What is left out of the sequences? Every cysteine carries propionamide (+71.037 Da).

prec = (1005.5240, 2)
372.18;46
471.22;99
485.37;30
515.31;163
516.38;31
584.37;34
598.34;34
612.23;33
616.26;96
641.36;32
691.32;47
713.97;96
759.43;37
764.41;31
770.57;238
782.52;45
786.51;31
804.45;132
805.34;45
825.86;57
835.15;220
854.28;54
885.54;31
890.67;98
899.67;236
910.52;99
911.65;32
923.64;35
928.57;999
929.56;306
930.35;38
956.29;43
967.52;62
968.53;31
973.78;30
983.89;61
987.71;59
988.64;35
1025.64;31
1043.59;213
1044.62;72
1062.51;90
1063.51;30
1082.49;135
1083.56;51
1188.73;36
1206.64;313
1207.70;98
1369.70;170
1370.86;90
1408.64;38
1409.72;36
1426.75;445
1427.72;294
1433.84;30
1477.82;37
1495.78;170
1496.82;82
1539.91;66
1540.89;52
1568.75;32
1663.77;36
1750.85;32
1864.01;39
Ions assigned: 515.31: y(5) | 616.26: y(6) | 928.57: y(9) | 1043.59: y(10) | 1206.64: y(11) | 1369.70: y(12) | 1426.75: y(13) | 713.97: y(13)^2 | 1539.91: y(14) | 770.57: y(14)^2 | 835.15: y(15)^2 | 899.67: y(16)^2 | 471.22: b(4) | 584.37: b(5) | 641.36: b(6) | 804.45: b(7) | 967.52: b(8) | 1082.49: b(9) | 1495.78: b(13) | 1663.77: b(15) | 1750.85: b(16) | 1864.01: b(17) | 598.34: y(6)-18 | 910.52: y(9)-18 | 1025.64: y(10)-18 | 1188.73: y(11)-18 | 1408.64: y(13)-18 | 890.67: y(16)-18^2 | 786.51: b(7)-18 | 1477.82: b(13)-18 | 516.38: y(5) M+1 | 805.34: b(7) M+1 | 911.65: y(9)-18 M+1 | 929.56: y(9) M+1 | 968.53: b(8) M+1 | 1044.62: y(10) M+1 | 1083.56: b(9) M+1 | 1207.70: y(11) M+1 | 1370.86: y(12) M+1 | 1427.72: y(13) M+1 | 1496.82: b(13) M+1 | 1540.89: y(14) M+1
Putative peptide: VIEEIGYYDPSKTPASLK
Assignment confidence: 0.99
Elemental formula: C92H144N20O30; Calculated mass: 2009.0357 Da; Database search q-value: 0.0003; Residues the ladder does not order: V1-I2, P10-K12, P14-A15

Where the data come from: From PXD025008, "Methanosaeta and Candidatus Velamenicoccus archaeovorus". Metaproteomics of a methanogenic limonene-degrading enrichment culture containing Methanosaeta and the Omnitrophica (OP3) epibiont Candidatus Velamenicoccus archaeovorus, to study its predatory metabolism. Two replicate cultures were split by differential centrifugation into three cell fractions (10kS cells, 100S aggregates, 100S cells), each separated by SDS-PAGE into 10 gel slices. Experimental condition: run type: fraction series; organism: Methanosaeta and Candidatus Velamenicoccus archaeovorus (enrichment culture); material: cells; medium: methanogenic medium with limonene as carbon source; fraction: gel slice 10. Proteolytic enzyme: trypsin. The mass spectrometer used was LTQ Orbitrap Velos, with CID as the fragmentation method. Fragments were measured at unit resolution, so match them within 0.5 m/z.